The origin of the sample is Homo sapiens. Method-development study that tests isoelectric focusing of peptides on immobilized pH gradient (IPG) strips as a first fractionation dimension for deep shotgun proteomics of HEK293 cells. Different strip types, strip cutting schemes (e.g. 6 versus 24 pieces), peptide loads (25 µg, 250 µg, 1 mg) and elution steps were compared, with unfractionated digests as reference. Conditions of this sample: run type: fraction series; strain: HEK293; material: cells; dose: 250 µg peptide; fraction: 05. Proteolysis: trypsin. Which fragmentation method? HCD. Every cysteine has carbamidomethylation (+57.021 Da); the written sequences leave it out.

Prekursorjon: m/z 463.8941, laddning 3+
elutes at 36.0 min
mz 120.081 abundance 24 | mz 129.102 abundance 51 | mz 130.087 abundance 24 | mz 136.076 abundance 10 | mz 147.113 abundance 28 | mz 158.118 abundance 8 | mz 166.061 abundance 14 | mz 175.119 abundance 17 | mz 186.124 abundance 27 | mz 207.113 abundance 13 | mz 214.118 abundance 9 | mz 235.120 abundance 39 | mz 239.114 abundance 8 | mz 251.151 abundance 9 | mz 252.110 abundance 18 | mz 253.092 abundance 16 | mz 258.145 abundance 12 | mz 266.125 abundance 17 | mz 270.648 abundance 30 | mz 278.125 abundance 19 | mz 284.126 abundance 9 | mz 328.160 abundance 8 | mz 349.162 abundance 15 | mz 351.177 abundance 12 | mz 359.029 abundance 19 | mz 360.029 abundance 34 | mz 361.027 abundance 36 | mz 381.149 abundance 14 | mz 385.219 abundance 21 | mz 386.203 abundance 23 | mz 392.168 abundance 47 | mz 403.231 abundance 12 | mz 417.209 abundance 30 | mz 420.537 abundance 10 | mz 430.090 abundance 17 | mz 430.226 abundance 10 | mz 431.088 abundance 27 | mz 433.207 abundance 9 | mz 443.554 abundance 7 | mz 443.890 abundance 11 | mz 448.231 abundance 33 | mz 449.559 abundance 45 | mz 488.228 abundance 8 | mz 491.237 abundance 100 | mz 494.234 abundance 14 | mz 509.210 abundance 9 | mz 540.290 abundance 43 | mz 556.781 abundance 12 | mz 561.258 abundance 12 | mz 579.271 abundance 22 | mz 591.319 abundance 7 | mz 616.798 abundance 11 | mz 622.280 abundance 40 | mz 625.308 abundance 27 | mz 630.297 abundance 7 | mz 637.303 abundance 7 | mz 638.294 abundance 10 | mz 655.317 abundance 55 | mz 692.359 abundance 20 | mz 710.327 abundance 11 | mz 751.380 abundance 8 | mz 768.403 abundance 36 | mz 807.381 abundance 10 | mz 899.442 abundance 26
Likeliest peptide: (+43.01)-PHNVMIDHQQK, probability 0.99
Modifications: carbamylation on the N-terminus | Calculated mass: 1388.6619 Da | Precursor error: -1.0 ppm | Bond coverage: 9 of 10 | Observed mass: 1388.660 Da | Stretches of unproven order: none
Interpreted peaks: y1-H2O 129.102, y1-NH3 130.087, y1 147.113, int(NV-CO) 186.124, int(NV) 214.118, int(HN) 252.110, int(DH) 253.092, y2-NH3 258.145, int(HQ) 266.125, y4++ 270.648, b2 278.125, y5++ 328.160, int(HNV) 351.177, y3-H2O 385.219, y3-NH3 386.203, b3 392.168, y3 403.231, y10+++ 417.209, b4 491.237, int(IDHQ) 494.234, int(DHQQ) 509.210, y4 540.290, y9++ 556.781, y10-NH3++ 616.798, b5 622.280, y10++ 625.308, y5-H2O 637.303, y5-NH3 638.294, y5 655.317, y6-NH3 751.380, y6 768.403, y7 899.442